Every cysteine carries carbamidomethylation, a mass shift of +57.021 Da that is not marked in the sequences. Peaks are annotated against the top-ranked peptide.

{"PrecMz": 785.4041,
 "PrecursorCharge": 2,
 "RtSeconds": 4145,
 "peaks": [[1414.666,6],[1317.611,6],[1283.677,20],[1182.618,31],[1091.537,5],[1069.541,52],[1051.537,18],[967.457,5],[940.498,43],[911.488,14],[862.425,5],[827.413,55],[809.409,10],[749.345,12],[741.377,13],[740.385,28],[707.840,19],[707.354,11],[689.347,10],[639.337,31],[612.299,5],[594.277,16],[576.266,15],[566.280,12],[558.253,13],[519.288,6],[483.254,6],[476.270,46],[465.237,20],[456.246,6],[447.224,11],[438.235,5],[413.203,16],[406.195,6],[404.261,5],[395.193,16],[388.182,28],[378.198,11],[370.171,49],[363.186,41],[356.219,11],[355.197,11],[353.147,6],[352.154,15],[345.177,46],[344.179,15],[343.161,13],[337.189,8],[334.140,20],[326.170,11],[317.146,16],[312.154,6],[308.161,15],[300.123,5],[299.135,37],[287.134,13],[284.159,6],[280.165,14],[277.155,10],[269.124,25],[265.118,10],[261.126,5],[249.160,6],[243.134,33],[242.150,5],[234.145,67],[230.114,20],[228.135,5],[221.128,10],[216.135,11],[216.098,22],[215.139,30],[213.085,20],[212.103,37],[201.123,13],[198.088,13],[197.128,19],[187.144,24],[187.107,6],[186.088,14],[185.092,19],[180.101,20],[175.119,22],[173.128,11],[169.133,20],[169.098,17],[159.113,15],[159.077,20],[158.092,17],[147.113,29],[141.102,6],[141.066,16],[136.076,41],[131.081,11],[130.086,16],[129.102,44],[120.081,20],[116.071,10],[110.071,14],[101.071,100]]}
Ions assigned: y1 +K (147.113); y2 +S (234.145); y3 +E (363.186); y4 +L (476.270); y5 +Y (639.337); y6 +T (740.385); y7 +S (827.413); y8 +L (940.498); y9 +E (1069.541); y10 +L (1182.618); y11 +T (1283.677); b2 +AS (159.077); b3 +Q (287.134); b4 +T (388.182); y1-H2O (129.102); y1-NH3 (130.086); y2-H2O (216.135); y3-H2O (345.177); y7-H2O (809.409); y9-H2O (1051.537); y13-NH3^2+ (741.377); b2-H2O (141.066); b3-H2O (269.124); b4-H2O (370.171); b5-H2O (483.254); b6-H2O (612.299); a2 (131.081); internal-LS-CO (173.128); internal-TL-CO (187.144); internal-TL-H2O (197.128); internal-SQ-H2O (198.088); internal-LS (201.123); internal-QT-H2O (212.103); internal-TL (215.139); internal-SQ (216.098); internal-QT (230.114); internal-LE (243.134); internal-YL-CO (249.160); internal-TY (265.118); internal-YL (277.155); internal-SQT-H2O (299.135); internal-SQT (317.146); internal-TLE-H2O (326.170); internal-TLE (344.179); internal-LEL (356.219); internal-YLE (406.195); internal-LSTY (465.237); immonium Q (101.071); immonium Y (136.076)
Candidates, best first:
  ASQTLELSTYLESK (prob. 0.99)
PTMs: none
Molecular formula: C68H112N16O26
Precursor mass error: +0.2 ppm
Intensity explained: 68%
Bond coverage: 12 of 13
Order taken from the database: A1-S2

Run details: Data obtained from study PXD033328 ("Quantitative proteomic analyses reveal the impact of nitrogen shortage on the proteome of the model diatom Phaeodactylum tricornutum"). The sample was obtained from Phaeodactylum tricornutum. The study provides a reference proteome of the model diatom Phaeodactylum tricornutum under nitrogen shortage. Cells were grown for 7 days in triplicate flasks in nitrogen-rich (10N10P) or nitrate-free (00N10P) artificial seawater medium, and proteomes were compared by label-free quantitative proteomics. Conditions of this sample: strain: Pt1 CCMP2561; material: cells; time: 7 days. The proteins had been digested by trypsin. Fragmentation: HCD; instrument: Q Exactive HF.